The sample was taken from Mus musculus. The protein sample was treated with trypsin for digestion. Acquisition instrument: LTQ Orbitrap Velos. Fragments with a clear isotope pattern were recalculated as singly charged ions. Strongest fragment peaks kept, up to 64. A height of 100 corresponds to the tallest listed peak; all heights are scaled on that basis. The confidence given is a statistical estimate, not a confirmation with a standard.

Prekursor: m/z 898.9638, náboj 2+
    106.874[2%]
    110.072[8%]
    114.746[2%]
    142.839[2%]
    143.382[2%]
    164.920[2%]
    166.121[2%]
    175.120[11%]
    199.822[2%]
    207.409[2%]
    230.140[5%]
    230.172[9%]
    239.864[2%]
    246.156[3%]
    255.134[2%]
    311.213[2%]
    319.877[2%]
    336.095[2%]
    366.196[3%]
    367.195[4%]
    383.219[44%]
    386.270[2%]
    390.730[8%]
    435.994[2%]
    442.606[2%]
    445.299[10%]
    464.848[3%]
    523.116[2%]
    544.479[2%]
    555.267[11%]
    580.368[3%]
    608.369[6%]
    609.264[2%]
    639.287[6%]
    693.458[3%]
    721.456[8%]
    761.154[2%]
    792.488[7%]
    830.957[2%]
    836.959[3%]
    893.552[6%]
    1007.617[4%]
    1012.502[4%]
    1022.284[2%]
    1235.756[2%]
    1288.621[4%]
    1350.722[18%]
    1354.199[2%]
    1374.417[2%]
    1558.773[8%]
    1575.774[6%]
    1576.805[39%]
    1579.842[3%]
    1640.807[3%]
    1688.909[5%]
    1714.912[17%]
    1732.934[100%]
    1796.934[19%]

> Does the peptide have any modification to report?
Yes (a TMT 6/10/11-plex tag on K2 and oxidation on M10).

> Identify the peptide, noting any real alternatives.
SK[TMT6plex]YLATASTM[Oxidation]DHAR (firm, 99%)

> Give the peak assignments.
110.07 imm H | 175.12 y1 | 230.17 whole tag | 246.16 y2 | 366.20 y3-NH3 | 383.22 y3 | 445.30 b2 | 580.37 a3 | 608.37 b3 | 693.46 a4 | 721.46 b4 | 792.49 b5 | 893.55 b6 | 1350.72 b11-CH4SO | 1796.93 parent

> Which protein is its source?
Myelin basic protein (Mbp, P04370), residues 144 to 157.

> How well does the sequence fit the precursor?
Error in ppm: +2.3 (calculated m/z 898.9618).